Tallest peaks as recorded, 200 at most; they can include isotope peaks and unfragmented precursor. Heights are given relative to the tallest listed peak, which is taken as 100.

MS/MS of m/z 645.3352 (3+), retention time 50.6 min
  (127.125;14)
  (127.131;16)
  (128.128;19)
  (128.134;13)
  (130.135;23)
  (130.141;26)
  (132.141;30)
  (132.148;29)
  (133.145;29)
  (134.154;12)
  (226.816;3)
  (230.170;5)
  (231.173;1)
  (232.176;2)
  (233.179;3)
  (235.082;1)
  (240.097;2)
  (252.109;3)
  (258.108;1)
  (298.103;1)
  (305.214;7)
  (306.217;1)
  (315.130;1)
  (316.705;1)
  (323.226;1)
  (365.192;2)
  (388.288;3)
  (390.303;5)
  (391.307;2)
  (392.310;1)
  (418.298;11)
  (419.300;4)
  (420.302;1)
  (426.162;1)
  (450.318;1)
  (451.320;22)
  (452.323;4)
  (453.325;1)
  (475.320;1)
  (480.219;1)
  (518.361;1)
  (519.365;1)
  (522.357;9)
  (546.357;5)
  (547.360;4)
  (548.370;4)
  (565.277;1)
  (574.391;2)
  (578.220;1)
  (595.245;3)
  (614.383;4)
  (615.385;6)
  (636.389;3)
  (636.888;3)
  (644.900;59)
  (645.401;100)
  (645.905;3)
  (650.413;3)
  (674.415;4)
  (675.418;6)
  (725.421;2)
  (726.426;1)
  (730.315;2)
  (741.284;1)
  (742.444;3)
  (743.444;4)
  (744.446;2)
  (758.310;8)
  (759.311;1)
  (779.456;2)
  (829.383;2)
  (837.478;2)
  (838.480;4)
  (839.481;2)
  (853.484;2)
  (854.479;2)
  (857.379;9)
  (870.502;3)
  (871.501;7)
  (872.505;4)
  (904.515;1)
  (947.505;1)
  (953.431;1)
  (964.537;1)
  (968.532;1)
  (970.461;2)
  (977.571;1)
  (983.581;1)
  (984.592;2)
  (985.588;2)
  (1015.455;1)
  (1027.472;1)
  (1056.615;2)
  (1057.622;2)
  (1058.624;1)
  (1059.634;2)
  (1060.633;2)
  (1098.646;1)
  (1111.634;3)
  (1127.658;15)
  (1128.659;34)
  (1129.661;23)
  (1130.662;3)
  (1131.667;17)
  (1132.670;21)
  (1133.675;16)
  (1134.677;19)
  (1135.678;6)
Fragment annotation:
  451.320 y1 +K[TMTpro]
  522.357 y2 +A
  650.413 y3 +Q
  779.456 y4 +E
  964.537 y6 +GQ
  252.109 b2 +NH
  365.192 b3 +L
  480.219 b4 +D
  595.245 b5 +D
  758.310 b6 +Y
  857.379 b7 +V
  970.461 b8 +I
  947.505 y6-NH3
  235.082 b2-NH3
  578.220 b5-NH3
  741.284 b6-NH3
  953.431 b8-NH3
  730.315 a6
  829.383 a7
  315.130 int. GQE
  305.214 intact tag
  127.125 tag reporter
  127.131 tag reporter
  128.128 tag reporter
  128.134 tag reporter
  130.135 tag reporter
  130.141 tag reporter
  132.141 tag reporter
  132.148 tag reporter
  133.145 tag reporter
  134.154 tag reporter
  306.217 intact tag iso1
  452.323 y1 iso1
  453.325 y1 iso2
  759.311 b6 iso1
Assignment: NHLDDYVIGQEQAK[TMTpro]
Assignment confidence: confident
Alternative assignments: none
Modified residues: a TMTpro tag on K14
Theoretical neutral mass: 1932.9866 Da
Mass error: -1.5 ppm
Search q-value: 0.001
Observed mass: 1932.984 Da

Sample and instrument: The proteins had been digested by trypsin. The mass spectrometer was Orbitrap Fusion Lumos.